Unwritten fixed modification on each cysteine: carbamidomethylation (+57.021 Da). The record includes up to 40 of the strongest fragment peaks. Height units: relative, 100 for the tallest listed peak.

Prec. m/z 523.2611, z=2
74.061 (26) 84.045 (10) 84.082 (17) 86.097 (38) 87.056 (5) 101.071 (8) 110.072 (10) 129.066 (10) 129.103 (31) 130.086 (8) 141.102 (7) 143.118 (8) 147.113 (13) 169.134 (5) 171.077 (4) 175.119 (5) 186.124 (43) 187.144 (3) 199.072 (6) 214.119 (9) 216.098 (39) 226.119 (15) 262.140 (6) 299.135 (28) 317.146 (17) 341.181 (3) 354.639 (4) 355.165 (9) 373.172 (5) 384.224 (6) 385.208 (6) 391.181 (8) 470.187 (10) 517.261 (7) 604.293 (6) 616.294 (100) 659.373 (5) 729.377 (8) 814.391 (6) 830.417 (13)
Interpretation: TNTIPQEDK
Assignment confidence: 0.99
Calculated monoisotopic mass: 1044.5088 Da
Precursor mass error: -1.1 ppm
Matched intensity: 70%
Cleavages seen: 6 of 8
Observed mass: 1044.508 Da
Specificity: one end was not made by the enzyme
Order not fixed by the main ion series: T1-N2, P5-Q6
Ions assigned:
| m/z | ion |
|---|---|
| 74.061 | a1 |
| 84.045 | imm E-H2O |
| 84.082 | imm K-NH3 |
| 86.097 | imm L/I |
| 87.056 | imm N |
| 101.071 | imm Q |
| 129.103 | y1-H2O |
| 130.086 | y1-NH3 |
| 147.113 | y1 |
| 199.072 | b2-NH3 |
| 216.098 | b2 |
| 226.119 | int. PQ |
| 262.140 | y2 |
| 299.135 | b3-H2O |
| 317.146 | b3 |
| 373.172 | y3-H2O |
| 391.181 | y3 |
| 470.187 | int. PQED |
| 616.294 | y5 |
| 729.377 | y6 |

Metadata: The sample analysed here came from Mus musculus. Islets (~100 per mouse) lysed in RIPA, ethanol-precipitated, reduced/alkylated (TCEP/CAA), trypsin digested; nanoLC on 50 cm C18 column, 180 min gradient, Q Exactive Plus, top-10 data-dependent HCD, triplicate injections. Sample conditions: strain: NOD; material: pancreatic islets. The digestion used trypsin. Fragment peaks have been charge-reduced to 1+ wherever their charge could be determined.